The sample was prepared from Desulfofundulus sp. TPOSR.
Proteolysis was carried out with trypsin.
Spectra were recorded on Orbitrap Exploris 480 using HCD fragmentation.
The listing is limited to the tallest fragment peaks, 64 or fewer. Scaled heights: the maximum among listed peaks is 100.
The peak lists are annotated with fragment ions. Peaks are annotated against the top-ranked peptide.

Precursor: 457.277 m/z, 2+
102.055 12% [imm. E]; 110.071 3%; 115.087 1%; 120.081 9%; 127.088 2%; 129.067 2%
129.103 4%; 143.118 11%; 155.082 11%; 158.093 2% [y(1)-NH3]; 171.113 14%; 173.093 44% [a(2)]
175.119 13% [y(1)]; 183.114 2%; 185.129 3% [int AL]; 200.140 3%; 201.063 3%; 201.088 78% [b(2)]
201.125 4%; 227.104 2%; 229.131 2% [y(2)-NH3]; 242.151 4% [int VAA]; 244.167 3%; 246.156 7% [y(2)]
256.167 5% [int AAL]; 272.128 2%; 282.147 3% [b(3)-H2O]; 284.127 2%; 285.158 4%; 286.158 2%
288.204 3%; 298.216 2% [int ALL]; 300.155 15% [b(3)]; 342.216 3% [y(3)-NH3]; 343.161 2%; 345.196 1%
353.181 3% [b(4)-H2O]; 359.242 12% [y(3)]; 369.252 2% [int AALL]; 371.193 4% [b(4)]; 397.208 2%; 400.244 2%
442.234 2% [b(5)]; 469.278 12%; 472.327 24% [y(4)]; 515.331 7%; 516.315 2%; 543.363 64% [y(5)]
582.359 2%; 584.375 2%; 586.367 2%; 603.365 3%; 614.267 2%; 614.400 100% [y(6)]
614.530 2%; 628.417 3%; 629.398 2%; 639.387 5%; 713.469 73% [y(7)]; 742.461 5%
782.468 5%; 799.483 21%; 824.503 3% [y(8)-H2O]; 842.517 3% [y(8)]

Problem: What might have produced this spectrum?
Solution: AEVAALLAR (almost certain, 99%)
Probable co-eluting peptide: IGNINLIR [z=2] - 171.113 -> b(2); 285.158 -> b(3); 288.204 -> y(2); 515.331 -> y(4); 628.417 -> y(5); 742.461 -> y(6); 799.483 -> y(7)